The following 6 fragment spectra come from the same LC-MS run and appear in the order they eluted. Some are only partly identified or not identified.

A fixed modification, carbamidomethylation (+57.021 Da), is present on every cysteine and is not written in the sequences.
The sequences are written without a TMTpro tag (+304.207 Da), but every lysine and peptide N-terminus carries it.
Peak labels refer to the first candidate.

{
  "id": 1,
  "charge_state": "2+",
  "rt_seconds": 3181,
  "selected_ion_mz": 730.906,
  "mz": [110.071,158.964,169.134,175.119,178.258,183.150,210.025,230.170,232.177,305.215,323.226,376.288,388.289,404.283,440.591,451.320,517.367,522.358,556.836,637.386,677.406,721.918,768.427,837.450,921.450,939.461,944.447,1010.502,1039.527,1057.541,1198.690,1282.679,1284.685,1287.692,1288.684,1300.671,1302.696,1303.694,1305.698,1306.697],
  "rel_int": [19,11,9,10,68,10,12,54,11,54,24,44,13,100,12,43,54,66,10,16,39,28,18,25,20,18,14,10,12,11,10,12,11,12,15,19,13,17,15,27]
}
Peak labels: y1 = 451.320 | y2 = 522.358 | y3 = 637.386 | y5 = 944.447 | y6 = 1057.541 | b1 = 404.283 | b2 = 517.367 | b5 = 939.461 | b6 = 1010.502 | y6-H2O = 1039.527 | b5-H2O = 921.450 | a1 = 376.288 | cleaved tag = 305.215
Peptide matches:
#1 VLCM(+15.99)DAK | 99%

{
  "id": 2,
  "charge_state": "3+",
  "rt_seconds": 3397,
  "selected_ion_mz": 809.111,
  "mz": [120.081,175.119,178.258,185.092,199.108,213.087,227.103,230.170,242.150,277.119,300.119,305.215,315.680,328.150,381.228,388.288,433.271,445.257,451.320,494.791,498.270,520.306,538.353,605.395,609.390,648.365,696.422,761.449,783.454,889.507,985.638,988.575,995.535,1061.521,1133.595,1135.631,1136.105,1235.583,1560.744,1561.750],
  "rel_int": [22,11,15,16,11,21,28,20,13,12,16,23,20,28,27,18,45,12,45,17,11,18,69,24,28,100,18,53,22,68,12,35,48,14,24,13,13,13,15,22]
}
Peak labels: y1 = 175.119 | y9 = 1061.521 | y11 = 1235.583 | y14 = 1560.744 | b1 = 433.271 | cleaved tag = 305.215 | y14 isotope = 1561.750
Peptide matches:
#1 QKPEVSSPSMWNISAR | 90%
Looks chimeric with: QSQIQVFEDGADTTSPETPDSSASK, charge 4, m/z 809.15; its peaks: y1 = 451.320 | b2 = 520.306 | y2 = 538.353 | y3 = 609.390 | b3 = 648.365 | y4 = 696.422 | b4 = 761.449 | y5 = 783.454 | b5 = 889.507 | b6 = 988.575 | y7 = 995.535

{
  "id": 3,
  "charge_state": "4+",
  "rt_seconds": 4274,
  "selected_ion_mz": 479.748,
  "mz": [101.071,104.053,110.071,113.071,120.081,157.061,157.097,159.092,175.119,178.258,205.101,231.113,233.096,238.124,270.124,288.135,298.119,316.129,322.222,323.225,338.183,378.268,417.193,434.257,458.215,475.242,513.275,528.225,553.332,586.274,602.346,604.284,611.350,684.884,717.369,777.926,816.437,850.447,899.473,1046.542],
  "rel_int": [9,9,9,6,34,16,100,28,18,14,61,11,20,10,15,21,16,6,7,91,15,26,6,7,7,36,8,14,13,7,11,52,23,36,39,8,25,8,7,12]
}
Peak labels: y1 = 175.119 | y2 = 338.183 | y3 = 475.242 | y3^2+ = 238.124 | y4 = 604.284 | y5 = 717.369 | y6 = 816.437 | y3-NH3 = 458.215 | y4-H2O = 586.274 | y7-H2O = 899.473 | y8-H2O = 1046.542 | a1 = 378.268 | Imm-M = 104.053 | Imm-H = 110.071 | Imm-F = 120.081 | Imm-W = 159.092
Peptide matches:
#1 TMEWFTVLEHYR | 99%

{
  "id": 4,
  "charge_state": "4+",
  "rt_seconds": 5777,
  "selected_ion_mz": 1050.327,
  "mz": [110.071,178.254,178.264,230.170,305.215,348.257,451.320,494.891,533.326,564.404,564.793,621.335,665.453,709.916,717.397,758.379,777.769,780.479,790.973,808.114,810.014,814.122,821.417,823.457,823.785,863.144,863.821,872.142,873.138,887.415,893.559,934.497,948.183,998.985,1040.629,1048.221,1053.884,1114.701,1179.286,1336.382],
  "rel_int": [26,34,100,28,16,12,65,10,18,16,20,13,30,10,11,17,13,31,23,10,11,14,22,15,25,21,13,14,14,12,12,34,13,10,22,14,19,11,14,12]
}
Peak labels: y1 = 451.320 | y2 = 564.404 | y3 = 665.453 | y4 = 780.479 | y5 = 893.559 | y6 = 1040.629 | b2 = 533.326 | b5 = 821.417 | b6 = 934.497 | b8^2+ = 564.793 | b9^2+ = 621.335 | b18^3+ = 872.142 | Imm-H = 110.071 | cleaved tag = 305.215
Peptide matches:
#1 DLAGCIHGLSNVKLNEHFLNTTDFLDTIK | 90%

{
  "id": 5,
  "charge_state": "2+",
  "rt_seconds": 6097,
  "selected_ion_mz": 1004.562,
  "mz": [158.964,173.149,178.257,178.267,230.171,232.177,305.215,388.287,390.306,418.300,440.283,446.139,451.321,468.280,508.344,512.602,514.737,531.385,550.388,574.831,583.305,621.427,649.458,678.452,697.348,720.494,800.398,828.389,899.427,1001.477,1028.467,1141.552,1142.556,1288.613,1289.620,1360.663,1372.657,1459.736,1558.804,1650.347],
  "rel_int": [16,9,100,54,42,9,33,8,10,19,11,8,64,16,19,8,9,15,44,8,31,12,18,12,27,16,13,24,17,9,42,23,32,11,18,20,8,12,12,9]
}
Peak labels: y1 = 451.321 | y2 = 550.388 | y3 = 649.458 | y4 = 720.494 | b1 = 468.280 | b2 = 583.305 | b3 = 697.348 | b4 = 828.389 | b5 = 899.427 | b6 = 1028.467 | b7 = 1141.552 | b8 = 1288.613 | a1 = 440.283 | a4 = 800.398 | cleaved tag = 305.215 | b7 isotope = 1142.556
Peptide matches:
#1 YDNMAELFAVVK | 99%

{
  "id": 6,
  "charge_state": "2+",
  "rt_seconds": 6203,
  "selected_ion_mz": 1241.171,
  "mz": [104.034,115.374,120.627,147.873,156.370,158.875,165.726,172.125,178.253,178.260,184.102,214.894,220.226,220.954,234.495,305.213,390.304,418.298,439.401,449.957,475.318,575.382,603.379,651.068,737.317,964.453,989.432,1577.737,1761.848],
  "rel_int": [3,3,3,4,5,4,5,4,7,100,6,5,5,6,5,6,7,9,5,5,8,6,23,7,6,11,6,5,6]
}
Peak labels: y9 = 964.453 | b1 = 418.298 | b2 = 475.318 | b3 = 603.379 | a1 = 390.304 | a3 = 575.382 | cleaved tag = 305.213
Peptide matches:
#1 IGQPTLLLYVDAGAETMTQR | 60%

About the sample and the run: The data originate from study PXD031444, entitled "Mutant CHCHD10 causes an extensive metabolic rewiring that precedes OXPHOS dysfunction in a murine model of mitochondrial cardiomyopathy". The sample was sourced from Mus musculus. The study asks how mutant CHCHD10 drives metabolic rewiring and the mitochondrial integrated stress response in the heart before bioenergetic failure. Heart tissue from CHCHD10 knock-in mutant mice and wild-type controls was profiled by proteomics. Sample details: material: heart. Digestion of the proteins employed trypsin. Spectra from Orbitrap Fusion Lumos, fragmentation method HCD.